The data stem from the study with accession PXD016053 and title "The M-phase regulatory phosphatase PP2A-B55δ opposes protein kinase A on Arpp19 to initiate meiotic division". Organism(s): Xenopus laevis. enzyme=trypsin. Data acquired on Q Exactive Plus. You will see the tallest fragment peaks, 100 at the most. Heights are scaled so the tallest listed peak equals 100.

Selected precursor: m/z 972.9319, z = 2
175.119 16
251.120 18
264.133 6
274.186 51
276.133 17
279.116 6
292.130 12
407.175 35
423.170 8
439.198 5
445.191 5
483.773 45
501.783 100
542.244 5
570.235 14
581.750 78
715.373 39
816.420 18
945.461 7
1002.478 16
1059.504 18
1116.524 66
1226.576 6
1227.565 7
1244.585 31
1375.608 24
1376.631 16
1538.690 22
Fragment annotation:
mz,ion
175.12,y(1) +R
274.19,y(2) +V
715.37,y(6)
816.42,y(7) +T
945.46,y(8) +E
1002.48,y(9) +G
1059.50,y(10) +G
1116.52,y(11) +G
1244.59,y(12) +Q
1538.69,y(14) +YM
279.12,b(2) +MF
407.18,b(3) +Q
570.24,b(4) +Y
1226.58,y(12)-H2O
1227.57,y(12)-NH3
251.12,a(2)
542.24,a(4)
264.13,internal QY-CO
276.13,internal FQ
292.13,internal QY
423.17,internal QYM
439.20,internal FQY
ID: MFQYMQGGGETPQTDVR 0.99
Chemical formula: C82H125N23O28S2 | Precursor mass error: -0.7 ppm | Share of listed intensity explained: 61% | Cleavages seen: 12 of 16 | Source protein: Neutral alpha-glucosidase AB (ganab.S, A0A8J0V576) | Precursor neutral mass: 1943.849 Da | Order not shown by the fragments: M1-F2, P12-D15